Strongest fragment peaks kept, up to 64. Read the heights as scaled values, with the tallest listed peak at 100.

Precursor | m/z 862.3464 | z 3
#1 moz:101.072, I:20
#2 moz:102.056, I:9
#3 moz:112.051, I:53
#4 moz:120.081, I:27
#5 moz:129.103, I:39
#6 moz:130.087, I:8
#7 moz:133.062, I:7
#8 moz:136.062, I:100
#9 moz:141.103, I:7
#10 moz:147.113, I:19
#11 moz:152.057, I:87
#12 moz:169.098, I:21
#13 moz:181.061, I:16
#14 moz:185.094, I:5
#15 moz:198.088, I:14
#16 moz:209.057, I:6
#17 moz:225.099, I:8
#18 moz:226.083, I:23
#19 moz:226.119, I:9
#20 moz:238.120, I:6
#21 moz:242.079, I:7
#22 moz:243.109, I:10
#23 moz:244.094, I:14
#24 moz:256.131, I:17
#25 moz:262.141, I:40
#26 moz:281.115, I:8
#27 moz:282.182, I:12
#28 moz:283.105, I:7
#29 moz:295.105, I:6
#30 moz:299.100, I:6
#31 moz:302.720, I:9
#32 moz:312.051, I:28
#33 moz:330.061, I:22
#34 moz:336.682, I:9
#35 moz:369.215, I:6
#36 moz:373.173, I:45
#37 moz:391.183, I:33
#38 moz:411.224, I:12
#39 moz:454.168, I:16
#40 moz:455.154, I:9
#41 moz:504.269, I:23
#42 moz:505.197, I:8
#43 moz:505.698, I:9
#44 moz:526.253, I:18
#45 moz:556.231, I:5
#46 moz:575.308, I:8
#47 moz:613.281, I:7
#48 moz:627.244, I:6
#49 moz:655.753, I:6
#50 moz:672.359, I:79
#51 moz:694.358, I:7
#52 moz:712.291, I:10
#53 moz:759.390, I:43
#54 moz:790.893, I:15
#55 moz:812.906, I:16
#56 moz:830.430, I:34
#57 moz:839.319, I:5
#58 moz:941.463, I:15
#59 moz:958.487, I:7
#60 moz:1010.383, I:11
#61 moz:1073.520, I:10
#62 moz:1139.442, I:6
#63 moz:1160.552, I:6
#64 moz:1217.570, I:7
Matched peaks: 147.113 is y1, 262.141 is y2, 391.183 is y3, 504.269 is y4, 575.308 is y5, 672.359 is y6, 336.682 is y6²⁺, 759.390 is y7, 830.430 is y8, 958.487 is y9, 1073.520 is y10, 1160.552 is y11, 1217.570 is y12, 243.109 is b2, 129.103 is y1-H2O, 130.087 is y1-NH3, 373.173 is y3-H2O, 941.463 is y9-NH3, 225.099 is b2-H2O, 226.083 is b2-NH3, 283.105 is b3-NH3, 454.168 is b5-H2O, 455.154 is b5-NH3, 712.291 is b7-NH3, 101.072 is a1, 141.103 is internal PA-CO, 169.098 is internal PA, 185.094 is internal SP, 238.120 is internal ASP-H2O, 244.094 is internal EN, 256.131 is internal ASP, 282.182 is internal PAI, 369.215 is internal SPAI, 411.224 is internal PAIE, 526.253 is internal PAIED, 102.056 is immonium E
Candidate: QNGGDKEGS(ph)GDENGSDQASPAIEDK
Assignment confidence: almost certain, 98%
Chemical formula: C97H154N31O50P | Backbone bonds with an ion: 13 of 24 | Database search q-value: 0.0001 | From protein: Eukaryotic translation initiation factor 5 (NCU00366, Q7RYU2) | Residues: 164-188

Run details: The sample originates from Neurospora crassa. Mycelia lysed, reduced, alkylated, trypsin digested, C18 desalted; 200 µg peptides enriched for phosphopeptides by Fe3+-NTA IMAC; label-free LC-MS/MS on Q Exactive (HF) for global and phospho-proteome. Sample conditions: strain: FGSC 2489; genotype: wild type; medium: Vogel's salts, pre-grown on 2% sucrose; treatment: D-glucose; dose: 2 mM; time: 2 minute; extract: IMAC phosphopeptide enrichment. Digested with trypsin.